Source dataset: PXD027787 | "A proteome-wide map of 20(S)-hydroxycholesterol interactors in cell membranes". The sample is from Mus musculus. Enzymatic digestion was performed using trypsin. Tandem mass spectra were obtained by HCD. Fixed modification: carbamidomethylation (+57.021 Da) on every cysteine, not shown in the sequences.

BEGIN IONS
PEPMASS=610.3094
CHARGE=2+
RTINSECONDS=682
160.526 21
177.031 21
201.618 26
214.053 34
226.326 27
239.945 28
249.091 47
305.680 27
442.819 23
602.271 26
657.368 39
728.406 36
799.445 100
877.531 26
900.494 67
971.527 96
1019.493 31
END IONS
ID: TM(ox)ATAAASIGGPR
Assignment confidence: fairly confident, 90%
Mods: oxidation on M2 | Elemental formula: C49H86N16O18S | Calculated mass: 1218.6027 Da | Precursor mass error: +1.3 ppm | Matched intensity: 57% | Cleavages seen: 5 of 12 | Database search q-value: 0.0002 | Protein match: Proton-transporting V-type ATPase complex assembly regulator TMEM9 (Tmem9, Q9CR23) | Location: 137-149
Fragment matches: 657.37 (y(7)), 728.41 (y(8)), 799.45 (y(9)), 900.49 (y(10)), 971.53 (y(11)), 249.09 (b(2))